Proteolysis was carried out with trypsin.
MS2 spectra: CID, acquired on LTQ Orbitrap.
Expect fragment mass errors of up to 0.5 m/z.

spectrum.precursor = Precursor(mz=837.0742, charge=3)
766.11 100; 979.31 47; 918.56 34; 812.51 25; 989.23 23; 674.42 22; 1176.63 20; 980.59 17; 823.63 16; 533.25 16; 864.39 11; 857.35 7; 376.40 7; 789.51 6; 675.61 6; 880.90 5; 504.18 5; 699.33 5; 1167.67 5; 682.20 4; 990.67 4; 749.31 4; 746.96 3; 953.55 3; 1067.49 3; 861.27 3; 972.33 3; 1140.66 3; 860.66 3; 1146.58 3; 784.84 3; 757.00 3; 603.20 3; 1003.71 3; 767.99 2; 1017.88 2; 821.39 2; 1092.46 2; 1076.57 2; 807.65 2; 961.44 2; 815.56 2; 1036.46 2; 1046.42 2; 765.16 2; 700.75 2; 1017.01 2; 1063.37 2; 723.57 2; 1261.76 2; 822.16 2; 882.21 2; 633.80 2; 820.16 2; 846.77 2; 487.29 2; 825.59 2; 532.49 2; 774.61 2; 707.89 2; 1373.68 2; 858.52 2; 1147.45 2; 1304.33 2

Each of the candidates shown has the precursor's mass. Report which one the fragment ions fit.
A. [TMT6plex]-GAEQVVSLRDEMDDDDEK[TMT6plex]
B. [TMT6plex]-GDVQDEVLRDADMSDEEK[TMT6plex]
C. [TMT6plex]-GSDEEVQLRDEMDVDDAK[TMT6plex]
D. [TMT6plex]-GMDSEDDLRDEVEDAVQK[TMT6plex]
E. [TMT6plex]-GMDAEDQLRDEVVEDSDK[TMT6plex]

[TMT6plex]-GMDSEDDLRDEVEDAVQK[TMT6plex], choice D.

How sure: 99%
Annotated peaks:
376.40	y1
504.18	y2
533.25	b3
674.42	y4
675.61	y4 isotope
682.20	b10^2
746.96	b11^2
749.31	b5
757.00	y11-H2O^2
766.11	y11^2
789.51	y5
823.63	y12^2
864.39	b6
880.90	y13^2
918.56	y6 or b14^2
961.44	b7-H2O
979.31	b7
989.23	y15^2
1003.71	b16^2
1067.49	b17^2
1092.46	b8
1146.58	y8
1147.45	y8 isotope